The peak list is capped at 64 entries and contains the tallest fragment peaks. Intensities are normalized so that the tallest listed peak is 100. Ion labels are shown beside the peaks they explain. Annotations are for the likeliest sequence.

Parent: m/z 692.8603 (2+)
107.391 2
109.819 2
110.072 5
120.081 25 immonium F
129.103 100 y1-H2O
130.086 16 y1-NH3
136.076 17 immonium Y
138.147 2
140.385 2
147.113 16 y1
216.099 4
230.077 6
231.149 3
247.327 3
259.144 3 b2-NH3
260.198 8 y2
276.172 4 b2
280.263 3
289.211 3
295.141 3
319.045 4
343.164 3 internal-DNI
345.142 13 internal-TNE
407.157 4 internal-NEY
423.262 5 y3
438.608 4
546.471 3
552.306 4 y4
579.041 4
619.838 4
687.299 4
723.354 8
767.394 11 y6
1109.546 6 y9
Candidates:
1. FKDNITNEYIK, 0.99
Modified residues: none; Calculated mass: 1383.7034 Da; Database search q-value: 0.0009; Protein: BIG2 domain-containing protein (HMPREF9195_00010, A0AA87TFW0); Location: 460-470; Measured neutral mass: 1383.706 Da

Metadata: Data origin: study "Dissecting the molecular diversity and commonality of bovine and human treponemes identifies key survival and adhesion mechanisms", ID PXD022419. Digestion enzyme: trypsin. The data come from Q Exactive.